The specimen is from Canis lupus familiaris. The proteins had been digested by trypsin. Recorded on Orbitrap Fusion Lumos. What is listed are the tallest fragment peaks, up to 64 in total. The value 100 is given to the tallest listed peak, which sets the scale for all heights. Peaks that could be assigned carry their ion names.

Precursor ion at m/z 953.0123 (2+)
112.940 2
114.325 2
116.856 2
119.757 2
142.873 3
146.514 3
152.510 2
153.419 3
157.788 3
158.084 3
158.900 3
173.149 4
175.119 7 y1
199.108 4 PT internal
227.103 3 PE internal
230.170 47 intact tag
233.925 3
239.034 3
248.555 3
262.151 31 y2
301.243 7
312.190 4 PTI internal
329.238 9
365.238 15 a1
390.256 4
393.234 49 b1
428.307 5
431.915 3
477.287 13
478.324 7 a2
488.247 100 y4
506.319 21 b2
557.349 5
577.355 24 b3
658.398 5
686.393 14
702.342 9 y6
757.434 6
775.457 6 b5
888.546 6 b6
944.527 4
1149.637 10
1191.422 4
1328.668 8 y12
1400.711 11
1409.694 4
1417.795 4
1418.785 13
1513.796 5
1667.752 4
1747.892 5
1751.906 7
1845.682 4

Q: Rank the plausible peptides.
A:
1) [+229.1629]-YIAPTILSDVDPESR | 0.99

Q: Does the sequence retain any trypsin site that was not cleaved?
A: Missed sites: 0.